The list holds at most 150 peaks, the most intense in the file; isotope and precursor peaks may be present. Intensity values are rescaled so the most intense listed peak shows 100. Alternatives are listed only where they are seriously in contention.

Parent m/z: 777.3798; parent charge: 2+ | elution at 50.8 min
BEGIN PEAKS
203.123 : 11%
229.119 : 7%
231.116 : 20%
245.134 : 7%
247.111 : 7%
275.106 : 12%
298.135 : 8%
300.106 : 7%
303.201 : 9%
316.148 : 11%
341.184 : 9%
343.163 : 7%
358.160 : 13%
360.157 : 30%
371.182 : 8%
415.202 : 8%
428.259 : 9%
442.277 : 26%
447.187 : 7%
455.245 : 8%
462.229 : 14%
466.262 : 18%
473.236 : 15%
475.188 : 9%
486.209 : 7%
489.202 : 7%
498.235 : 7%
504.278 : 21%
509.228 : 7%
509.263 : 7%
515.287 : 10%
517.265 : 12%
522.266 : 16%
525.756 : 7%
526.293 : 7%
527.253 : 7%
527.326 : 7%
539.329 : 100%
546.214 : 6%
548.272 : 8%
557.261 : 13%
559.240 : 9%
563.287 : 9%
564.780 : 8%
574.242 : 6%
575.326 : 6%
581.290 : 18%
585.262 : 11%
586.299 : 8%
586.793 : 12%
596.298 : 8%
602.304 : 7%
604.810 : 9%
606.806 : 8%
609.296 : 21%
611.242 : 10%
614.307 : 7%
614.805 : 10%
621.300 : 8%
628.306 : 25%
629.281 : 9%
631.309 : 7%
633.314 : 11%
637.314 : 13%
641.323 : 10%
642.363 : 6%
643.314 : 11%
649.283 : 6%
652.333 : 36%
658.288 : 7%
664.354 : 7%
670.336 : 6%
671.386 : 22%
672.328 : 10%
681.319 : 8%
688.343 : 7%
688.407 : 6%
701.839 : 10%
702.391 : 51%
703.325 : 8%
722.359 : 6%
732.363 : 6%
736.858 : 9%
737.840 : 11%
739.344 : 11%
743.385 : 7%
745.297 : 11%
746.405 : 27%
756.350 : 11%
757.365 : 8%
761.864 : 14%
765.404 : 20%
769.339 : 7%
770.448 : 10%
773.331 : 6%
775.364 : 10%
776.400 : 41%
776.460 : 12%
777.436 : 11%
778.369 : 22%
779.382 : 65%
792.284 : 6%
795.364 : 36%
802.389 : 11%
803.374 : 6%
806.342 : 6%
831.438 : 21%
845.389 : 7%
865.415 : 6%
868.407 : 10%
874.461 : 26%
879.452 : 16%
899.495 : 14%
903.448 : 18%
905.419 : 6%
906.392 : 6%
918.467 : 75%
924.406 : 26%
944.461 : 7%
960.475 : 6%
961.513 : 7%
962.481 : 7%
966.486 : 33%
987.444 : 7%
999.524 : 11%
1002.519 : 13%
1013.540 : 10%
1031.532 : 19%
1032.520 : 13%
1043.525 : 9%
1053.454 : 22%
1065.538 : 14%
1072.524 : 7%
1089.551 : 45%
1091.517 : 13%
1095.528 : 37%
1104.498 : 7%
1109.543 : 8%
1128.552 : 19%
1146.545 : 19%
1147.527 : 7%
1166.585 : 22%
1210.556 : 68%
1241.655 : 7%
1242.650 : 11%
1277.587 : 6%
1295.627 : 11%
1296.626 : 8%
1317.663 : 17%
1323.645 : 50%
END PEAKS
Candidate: VMIDESNLADYVGK [0.99]
Molecular formula: C67H108N16O24S
Monoisotopic mass: 1552.7443 Da
Share of listed intensity explained: 19%
Bond coverage: 10 of 13
Neutral mass: 1552.745 Da
Order taken from the database: V1-M2, V12-K14
Peaks accounted for: a2 (203.123), b2 (231.116), y3 (303.201), IDE internal (358.160), MID internal (360.157), y4 (466.262), MIDE internal (489.202), y10++ (548.272), y5-H2O (563.287), y5 (581.290), y6 (652.333), y7 (765.404), y8 (879.452), y9 (966.486), y10 (1095.528), y11 (1210.556), y12 (1323.645)

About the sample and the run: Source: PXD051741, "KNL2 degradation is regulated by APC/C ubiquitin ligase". Sample from Arabidopsis thaliana. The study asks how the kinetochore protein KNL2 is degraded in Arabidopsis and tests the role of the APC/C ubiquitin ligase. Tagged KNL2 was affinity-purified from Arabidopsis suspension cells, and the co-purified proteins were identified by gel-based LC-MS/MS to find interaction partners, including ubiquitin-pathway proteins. Experimental condition: extract: IgG bead affinity purification, in-gel tryptic digest. The protease here was trypsin. Recorded on maXis.